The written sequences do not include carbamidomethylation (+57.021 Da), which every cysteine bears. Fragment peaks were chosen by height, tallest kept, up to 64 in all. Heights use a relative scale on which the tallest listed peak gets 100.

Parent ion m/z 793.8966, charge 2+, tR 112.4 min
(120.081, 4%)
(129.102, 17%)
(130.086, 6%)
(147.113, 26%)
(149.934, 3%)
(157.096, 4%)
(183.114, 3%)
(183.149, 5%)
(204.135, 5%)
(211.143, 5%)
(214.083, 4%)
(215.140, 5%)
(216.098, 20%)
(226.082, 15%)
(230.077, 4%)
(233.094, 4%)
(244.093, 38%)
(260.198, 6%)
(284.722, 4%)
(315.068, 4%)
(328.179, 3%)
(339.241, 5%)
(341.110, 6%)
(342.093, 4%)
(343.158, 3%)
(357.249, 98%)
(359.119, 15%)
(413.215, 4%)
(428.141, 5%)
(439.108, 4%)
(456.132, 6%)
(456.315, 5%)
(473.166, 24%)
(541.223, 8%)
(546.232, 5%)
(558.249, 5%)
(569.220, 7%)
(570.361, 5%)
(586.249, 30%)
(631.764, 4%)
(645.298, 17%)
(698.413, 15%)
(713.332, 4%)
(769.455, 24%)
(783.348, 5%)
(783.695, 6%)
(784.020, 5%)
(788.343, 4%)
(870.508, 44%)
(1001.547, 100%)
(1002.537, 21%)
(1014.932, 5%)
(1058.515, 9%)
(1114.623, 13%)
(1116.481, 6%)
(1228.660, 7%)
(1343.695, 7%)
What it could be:
1. NEDNIMTAQNVPLK, near certain
Mods: none | Formula: C66H111N19O24S | Calculated mass: 1585.7770 Da | Mass error: +1.0 ppm | Share of listed intensity explained: 79%
Annotation:
129.102 y1-H2O
130.086 y1-NH3
147.113 y1
183.149 internal PL-CO
211.143 internal PL
216.098 a2
226.082 b2-H2O
230.077 internal DN
233.094 internal MT
244.093 b2
260.198 y2
339.241 y3-H2O
341.110 b3-H2O
342.093 b3-NH3
357.249 y3
359.119 b3
413.215 internal AQNV
456.132 b4-NH3
456.315 y4
473.166 b4
558.249 a5
569.220 b5-NH3
570.361 y5
586.249 b5
698.413 y6
769.455 y7
870.508 y8
1001.547 y9
1114.623 y10
1228.660 y11
1343.695 y12

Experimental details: Origin (species): Homo sapiens. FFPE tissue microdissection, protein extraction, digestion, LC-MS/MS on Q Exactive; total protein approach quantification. Experimental condition: material: colorectal tissue, microdissected cells (FFPE); clinical group: adenoma. Proteins were subjected to digestion with trypsin. Fragmentation used: HCD.